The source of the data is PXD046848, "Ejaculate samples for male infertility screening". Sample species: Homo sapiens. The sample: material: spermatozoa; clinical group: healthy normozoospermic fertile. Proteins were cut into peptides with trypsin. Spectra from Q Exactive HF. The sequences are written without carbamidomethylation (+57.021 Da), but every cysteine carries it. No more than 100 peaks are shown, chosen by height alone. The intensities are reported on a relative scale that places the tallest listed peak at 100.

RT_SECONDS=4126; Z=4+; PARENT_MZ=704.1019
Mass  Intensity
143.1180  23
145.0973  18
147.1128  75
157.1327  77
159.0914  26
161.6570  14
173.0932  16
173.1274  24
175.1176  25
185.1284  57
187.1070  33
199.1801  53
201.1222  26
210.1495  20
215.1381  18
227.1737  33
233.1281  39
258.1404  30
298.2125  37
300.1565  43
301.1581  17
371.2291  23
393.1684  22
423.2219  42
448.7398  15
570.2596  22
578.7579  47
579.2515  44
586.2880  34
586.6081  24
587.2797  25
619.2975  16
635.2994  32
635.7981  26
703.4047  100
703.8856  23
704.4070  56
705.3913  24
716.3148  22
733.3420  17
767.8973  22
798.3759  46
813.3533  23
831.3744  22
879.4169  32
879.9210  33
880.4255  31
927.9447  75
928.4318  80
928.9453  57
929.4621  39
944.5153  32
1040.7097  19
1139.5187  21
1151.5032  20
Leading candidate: ALDVYNGLLPPYASCHLTELYFEK
Confidence: high
Other possibilities: none found
Formula: C131H193N29O38S
Calculated monoisotopic mass: 2812.3782 Da
Error: +0.1 ppm
Backbone bonds with an ion: 9 of 23
From protein: Prostatic acid phosphatase (ACP3, P15309)
Location: 299-322
Organism: Homo sapiens
Observed mass: 2812.378 Da
Residues whose order the peaks leave open: A1-L2, V4-G7, P11-L17, T18-L20, F22-E23
Peak annotations: 157.1327 is a_2 | 147.1128 is y_1 | 927.9447 is y_15^2+ | 185.1284 is b_2 | 300.1565 is b_3 | 423.2219 is y_3 | 929.4621 is y_7 | 586.2880 is y_4 | 879.9210 is y_14^2+ isotope | 879.4169 is y_14^2+ | 880.4255 is y_14^2+ 2nd isotope | 258.1404 is y_2-H2O | 586.6081 is y_14^3+ | 716.3148 is b_7-NH3 | 301.1581 is b_3 isotope | 733.3420 is b_7